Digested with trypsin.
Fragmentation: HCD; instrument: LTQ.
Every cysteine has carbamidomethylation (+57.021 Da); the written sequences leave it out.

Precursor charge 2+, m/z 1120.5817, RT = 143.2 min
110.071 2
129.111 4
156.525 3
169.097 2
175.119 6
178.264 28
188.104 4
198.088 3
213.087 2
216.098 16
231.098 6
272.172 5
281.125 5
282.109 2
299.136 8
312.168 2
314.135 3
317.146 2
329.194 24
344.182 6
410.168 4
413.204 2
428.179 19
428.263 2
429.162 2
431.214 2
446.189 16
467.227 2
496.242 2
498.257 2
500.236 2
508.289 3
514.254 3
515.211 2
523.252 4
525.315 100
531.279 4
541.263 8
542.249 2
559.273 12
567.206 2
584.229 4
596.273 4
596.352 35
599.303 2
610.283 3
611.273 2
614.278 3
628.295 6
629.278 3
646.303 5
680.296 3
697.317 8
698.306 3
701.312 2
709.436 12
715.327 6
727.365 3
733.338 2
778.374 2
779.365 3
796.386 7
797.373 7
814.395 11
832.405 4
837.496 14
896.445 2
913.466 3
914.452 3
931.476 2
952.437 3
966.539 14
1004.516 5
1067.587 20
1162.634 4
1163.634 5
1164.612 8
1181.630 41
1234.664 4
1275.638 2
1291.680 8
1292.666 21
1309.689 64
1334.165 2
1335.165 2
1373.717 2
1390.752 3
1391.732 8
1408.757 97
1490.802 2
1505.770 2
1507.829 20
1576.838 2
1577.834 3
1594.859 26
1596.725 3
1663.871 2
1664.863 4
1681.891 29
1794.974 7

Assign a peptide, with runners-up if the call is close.
NTTELSSVVQNTEQLAPVGPR [secure, 99%]

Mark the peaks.
175.12: y1
272.17: y2
329.19: y3
428.26: y4
525.32: y5
596.35: y6
709.44: y7
837.50: y8
966.54: y9
1067.59: y10
1181.63: y11
1309.69: y12
1408.76: y13
1507.83: y14
1594.86: y15
1681.89: y16
1794.97: y17
216.10: b2
317.15: b3
446.19: b4
559.27: b5
646.30: b6
733.34: b7
832.41: b8
931.48: b9
312.17: y3-NH3
508.29: y5-NH3
1164.61: y11-NH3
1291.68: y12-H2O
1292.67: y12-NH3
1390.75: y13-H2O
1391.73: y13-NH3
1490.80: y14-NH3
1576.84: y15-H2O
1577.83: y15-NH3
1663.87: y16-H2O
1664.86: y16-NH3
1004.52: y19-NH3(2+)
198.09: b2-H2O
299.14: b3-H2O
428.18: b4-H2O
429.16: b4-NH3
541.26: b5-H2O
542.25: b5-NH3
628.30: b6-H2O
629.28: b6-NH3
715.33: b7-H2O
814.40: b8-H2O
913.47: b9-H2O
914.45: b9-NH3
188.10: a2
531.28: a5
169.10: internal AP
213.09: internal TE-H2O
231.10: internal TE
344.18: internal TEL
431.21: internal TELS

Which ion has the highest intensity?
You are looking at y5 at m/z 525.315, which corresponds to the last 5 residues (PVGPR), charge 1+.

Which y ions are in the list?
y1, y2, y3, y4, y5, y6, y7, y8, y9, y10, y11, y12, y13, y14, y15, y16 and y17.

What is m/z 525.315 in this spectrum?
Peak at m/z 525.315, assigned y5: the last 5 residues (PVGPR), charge 1+.

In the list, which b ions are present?
b2, b3, b4, b5, b6, b7, b8 and b9.